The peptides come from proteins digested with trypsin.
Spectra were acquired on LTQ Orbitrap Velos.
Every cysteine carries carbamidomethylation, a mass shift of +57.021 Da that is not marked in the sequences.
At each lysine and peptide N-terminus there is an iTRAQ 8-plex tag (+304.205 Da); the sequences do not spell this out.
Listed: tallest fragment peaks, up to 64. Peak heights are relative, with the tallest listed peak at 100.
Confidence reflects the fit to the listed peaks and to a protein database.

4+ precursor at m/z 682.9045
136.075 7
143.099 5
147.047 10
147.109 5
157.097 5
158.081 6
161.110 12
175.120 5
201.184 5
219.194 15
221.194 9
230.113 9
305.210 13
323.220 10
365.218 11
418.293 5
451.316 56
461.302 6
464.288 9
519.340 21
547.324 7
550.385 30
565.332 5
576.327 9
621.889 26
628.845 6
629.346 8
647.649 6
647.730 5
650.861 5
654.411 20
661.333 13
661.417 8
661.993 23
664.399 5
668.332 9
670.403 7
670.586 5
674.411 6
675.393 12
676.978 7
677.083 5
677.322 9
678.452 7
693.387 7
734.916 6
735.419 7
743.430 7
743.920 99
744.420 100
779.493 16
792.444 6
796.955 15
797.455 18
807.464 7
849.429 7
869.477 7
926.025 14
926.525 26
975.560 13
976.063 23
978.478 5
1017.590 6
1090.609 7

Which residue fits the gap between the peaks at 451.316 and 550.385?
Between the peaks lies a gap of 99.069, matching valine (V), for which the residue mass is 99.068.

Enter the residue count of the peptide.
The peptide has 17 residues.

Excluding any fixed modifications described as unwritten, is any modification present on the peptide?
No, none.

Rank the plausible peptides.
{"GVDVYDTKPPGLVTQVK": "99%"}

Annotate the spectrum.
744.42 [b8++ 13C]; 743.92 [b8++]; 451.32 [y1]; 550.39 [y2]; 621.89 [y9++]; 926.53 [b12++ 13C]; 976.06 [b13++ 13C]; 779.49 [y4]; 926.03 [b12++]; 975.56 [b13++]; 305.21 [cleaved tag]; 675.39 [b4]; 365.22 [PPGL internal]; 576.33 [b3]; 464.29 [PPGLV internal]; 661.42 [y3-NH3]; 869.48 [b11++]; 735.42 [b8-H2O++ 13C]; 136.08 [immonium Y]; 678.45 [y3]; 734.92 [b8-H2O++]; 461.30 [b2]; 792.44 [b9++]; 565.33 [PPGLVT internal]

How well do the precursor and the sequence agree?
Error -1.8 ppm vs. calculated m/z 682.9058.

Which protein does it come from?
ABC transporter domain-containing protein (PTTT1_LOCUS159, A0A8J9TC08), residues 298 to 314.